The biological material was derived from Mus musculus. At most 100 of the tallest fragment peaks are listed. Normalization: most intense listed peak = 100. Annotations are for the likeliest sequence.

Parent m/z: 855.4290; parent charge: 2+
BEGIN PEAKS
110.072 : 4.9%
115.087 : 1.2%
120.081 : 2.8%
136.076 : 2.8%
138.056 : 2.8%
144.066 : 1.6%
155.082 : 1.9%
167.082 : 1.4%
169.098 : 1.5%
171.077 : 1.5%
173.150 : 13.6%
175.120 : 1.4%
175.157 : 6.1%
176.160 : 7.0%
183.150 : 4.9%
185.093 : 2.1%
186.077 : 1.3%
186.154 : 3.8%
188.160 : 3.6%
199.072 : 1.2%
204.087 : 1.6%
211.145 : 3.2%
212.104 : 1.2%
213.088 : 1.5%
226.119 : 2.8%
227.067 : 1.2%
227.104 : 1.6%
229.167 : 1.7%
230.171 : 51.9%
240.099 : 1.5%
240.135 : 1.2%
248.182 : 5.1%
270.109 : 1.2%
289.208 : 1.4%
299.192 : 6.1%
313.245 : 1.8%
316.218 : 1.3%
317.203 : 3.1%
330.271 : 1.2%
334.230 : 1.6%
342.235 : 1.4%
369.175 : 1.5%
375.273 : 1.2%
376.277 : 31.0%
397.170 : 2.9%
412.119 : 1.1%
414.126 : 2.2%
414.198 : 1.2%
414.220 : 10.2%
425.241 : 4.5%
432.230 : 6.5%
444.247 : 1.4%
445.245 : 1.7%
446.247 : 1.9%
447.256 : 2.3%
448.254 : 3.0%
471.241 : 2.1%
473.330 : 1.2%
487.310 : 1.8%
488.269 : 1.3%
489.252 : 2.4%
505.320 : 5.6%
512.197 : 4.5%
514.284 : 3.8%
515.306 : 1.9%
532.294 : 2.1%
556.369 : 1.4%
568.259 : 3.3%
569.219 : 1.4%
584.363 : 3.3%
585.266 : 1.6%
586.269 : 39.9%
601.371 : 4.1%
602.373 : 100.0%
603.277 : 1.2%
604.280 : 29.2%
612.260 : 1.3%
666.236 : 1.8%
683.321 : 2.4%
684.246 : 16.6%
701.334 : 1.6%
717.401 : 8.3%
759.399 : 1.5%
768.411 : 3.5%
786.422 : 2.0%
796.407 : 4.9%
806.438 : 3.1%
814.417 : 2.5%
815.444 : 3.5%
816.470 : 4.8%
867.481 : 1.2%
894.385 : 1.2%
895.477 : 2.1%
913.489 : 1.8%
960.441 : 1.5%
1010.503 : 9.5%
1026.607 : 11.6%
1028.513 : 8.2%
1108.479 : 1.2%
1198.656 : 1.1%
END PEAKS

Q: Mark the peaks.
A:
- 376.277: y1 +K(+229.16)
- 505.320: y2 +E
- 602.373: y3 +P
- 717.401: y4 +D
- 816.470: y5 +V
- 1026.607: y7 +PI
- 1198.656: y9 +GD
- 397.170: b1 +(+229.16)-S(+79.97)
- 512.197: b2 +D
- 569.219: b3 +G
- 684.246: b4 +D
- 894.385: b6 +PI
- 1108.479: b8 +VD
- 487.310: y2-H2O
- 584.363: y3-H2O
- 414.220: b2-H3PO4
- 471.241: b3-H3PO4
- 586.269: b4-H3PO4
- 666.236: b4-H2O
- 683.321: b5-H3PO4
- 796.407: b6-H3PO4
- 895.477: b7-H3PO4
- 1010.503: b8-H3PO4
- 369.175: a1
- 806.438: p-H3PO4^2+
- 183.150: internal-PI-CO
- 185.093: internal-DP-CO
- 211.145: internal-PI
- 213.088: internal-DP
- 227.104: internal-PE
- 270.109: internal-GDP
- 425.241: internal-DPIV
- 230.171: cleaved tag

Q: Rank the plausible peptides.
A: (+229.16)-S(+79.97)DGDPIVDPEK(+229.16), probability 99%